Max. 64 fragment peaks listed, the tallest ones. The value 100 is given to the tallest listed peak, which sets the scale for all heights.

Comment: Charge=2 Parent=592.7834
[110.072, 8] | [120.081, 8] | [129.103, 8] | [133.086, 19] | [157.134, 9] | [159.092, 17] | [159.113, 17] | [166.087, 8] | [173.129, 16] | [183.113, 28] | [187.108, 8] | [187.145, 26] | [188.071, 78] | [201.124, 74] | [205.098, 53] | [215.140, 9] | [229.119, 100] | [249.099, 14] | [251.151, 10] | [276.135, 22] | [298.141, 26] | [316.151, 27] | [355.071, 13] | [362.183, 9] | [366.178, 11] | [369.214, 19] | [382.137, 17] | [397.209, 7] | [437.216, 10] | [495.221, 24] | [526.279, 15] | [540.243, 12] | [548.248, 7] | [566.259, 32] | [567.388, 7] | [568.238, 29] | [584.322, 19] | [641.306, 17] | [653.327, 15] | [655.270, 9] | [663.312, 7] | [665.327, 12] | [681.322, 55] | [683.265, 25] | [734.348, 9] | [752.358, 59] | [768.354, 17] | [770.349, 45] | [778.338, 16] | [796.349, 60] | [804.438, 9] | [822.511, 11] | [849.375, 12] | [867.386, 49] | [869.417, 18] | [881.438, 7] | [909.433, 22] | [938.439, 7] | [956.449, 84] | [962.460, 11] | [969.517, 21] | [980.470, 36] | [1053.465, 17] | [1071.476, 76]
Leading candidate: IDSVEDHLAW
Chance of being right: 0.99
Not ruled out: none in contention
Elemental formula: C53H77N13O18
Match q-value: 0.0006
Source protein: Peroxiredoxin-6 (PRDX6, P30041)
Measured neutral mass: 1183.552 Da
Order not shown by the fragments: none
Peaks accounted for: b2+ at 229.12 | y8+ at 956.45 | y9+ at 1071.48 | a2+ at 201.12 | b7+ at 796.35 | y1+ at 205.10 | y6+ at 770.35 | b9+ at 980.47 | b3+ at 316.15 | b3-H2O+ at 298.14 | internal EDHL at 495.22 | y2+ at 276.14 | b8+ at 909.43 | y7+ at 869.42 | W immonium at 159.09 | a7+ at 768.35 | internal EDH at 382.14 | y9-H2O+ at 1053.47 | y5+ at 641.31 | internal SV-CO at 159.11 | b7-H2O+ at 778.34 | y4+ at 526.28 | b9-H2O+ at 962.46 | internal DHL at 366.18 | internal HL at 251.15 | internal DHLA at 437.22 | internal SV at 187.11 | H immonium at 110.07 | y8-H2O+ at 938.44 | a8+ at 881.44 | b4-H2O+ at 397.21

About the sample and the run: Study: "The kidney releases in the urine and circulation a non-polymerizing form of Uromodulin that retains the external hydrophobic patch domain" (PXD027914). In terms of species, the sample is from Homo sapiens. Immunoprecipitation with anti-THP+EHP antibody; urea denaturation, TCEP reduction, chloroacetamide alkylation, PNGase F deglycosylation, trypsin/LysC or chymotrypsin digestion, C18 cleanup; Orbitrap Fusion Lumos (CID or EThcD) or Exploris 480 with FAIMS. Recorded for this sample: method: Orbitrap Fusion Lumos, chymotrypsin digest, EThcD. The proteins were cleaved with chymotrypsin. Fragmentation type: HCD.